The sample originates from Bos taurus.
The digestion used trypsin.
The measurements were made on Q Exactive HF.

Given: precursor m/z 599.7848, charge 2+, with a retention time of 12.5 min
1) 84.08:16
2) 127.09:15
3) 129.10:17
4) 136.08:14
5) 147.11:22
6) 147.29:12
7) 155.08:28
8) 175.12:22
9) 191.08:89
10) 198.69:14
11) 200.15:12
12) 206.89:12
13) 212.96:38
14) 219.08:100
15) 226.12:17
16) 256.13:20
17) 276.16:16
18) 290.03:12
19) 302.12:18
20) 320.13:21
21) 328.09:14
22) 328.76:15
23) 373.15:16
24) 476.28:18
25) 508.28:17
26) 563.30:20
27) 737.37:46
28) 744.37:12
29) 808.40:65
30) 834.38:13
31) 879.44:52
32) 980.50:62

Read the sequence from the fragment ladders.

The precursor at m/z 599.7848 with charge 2+ has a neutral mass of 1197.555 Da.

y series read C-terminus first; origin at water plus a proton (19.018):
y1 147.11: +128.09 = K
y2 276.16: +129.05 = E
y4 476.28: +200.12 = a gap consistent with L/I + S, or T + V
y5 563.30: +87.02 = S
y7 737.37: +174.07 = possibly S + S
y8 808.40: +71.03 = A
y9 879.44: +71.04 = A
y10 980.50: +101.06 = T
Spacing between the final y ion and MH+: 218.06 = a gap consistent with A + M(+15.99), or M + S

b ions, from the N-terminus, starting at a proton (1.007):
b2 219.08: +218.07 = a gap consistent with A + M(+15.99), or M + S
b3 320.13: +101.05 = T

What the steps support is (218.07 Da)TAA(174.07 Da)S(200.12 Da)EK; they leave the rest open.

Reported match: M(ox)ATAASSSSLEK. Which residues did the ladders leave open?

Gap 218.07 -> M(ox)A (218.073)
Gap 174.07 -> SS (174.064)
Gap 200.12 -> SL (200.116)
The peptide's calculated mass is 1197.555 Da.

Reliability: confident, 99%
Explained peaks:
  219.08 b2+
  191.08 a2+
  808.40 y8+
  980.50 y10+
  879.44 y9+
  737.37 y7+
  155.08 b2-CH4SO+
  147.11 y1+
  320.13 b3+
  563.30 y5+
  256.13 b3-CH4SO+
  476.28 y4+
  302.12 b3-H2O+
  129.10 y1-H2O+
  84.08 immonium K-NH3
  373.15 b4-H2O+
  276.16 y2+